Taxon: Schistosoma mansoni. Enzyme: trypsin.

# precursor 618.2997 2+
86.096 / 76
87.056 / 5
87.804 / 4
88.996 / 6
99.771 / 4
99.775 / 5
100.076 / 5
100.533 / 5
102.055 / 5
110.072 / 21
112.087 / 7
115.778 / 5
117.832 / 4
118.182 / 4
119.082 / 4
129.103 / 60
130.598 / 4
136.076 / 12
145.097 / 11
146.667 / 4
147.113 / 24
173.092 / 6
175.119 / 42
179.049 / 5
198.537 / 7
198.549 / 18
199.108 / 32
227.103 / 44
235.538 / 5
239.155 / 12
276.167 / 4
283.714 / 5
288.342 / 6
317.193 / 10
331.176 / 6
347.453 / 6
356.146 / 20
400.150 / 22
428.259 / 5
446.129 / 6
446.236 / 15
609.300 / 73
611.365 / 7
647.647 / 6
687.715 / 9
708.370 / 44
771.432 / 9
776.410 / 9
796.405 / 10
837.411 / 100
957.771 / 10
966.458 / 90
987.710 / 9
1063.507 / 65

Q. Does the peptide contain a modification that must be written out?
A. No reportable modification.

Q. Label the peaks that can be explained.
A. 175.119: y(1); 317.193: y(3); 446.236: y(4); 609.300: y(5); 708.370: y(6); 837.411: y(7); 966.458: y(8); 1063.507: y(9); 173.092: b(2); 145.097: a(2); 199.108: int TP; 227.103: int PE; 356.146: int PEE; 102.055: E immonium; 112.087: R-17 immonium; 136.076: Y immonium

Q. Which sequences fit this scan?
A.
#1 ATPEEVYEAAR: 99%